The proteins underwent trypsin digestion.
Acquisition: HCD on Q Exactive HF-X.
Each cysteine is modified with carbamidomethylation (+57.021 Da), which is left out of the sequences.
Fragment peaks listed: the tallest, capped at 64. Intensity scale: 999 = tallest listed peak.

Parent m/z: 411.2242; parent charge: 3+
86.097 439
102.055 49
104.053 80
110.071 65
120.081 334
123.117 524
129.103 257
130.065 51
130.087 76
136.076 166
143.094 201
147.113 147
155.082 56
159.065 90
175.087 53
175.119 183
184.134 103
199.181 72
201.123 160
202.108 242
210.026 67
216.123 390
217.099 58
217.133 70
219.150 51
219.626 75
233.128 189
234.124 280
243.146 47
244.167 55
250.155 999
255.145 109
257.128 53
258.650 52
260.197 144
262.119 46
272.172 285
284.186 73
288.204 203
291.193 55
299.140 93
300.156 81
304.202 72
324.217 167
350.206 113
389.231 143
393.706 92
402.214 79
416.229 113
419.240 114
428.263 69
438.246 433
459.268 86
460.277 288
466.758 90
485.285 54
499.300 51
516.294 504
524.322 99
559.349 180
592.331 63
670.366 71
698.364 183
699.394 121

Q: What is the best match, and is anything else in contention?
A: EAVRPYPFPR - near certain, 99%

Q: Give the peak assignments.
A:
y1 175.119
y2 272.172
y3 419.240
y4 516.294
y4++ 258.650
y7++ 466.758
b3 300.156
y2-NH3 255.145
y3-NH3 402.214
b4-H2O 438.246
b4-H2O++ 219.626
b6-H2O 698.364
a1 102.055
imm F 120.081
imm Y 136.076

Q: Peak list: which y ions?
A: y1, y2, y3, y4 and y7.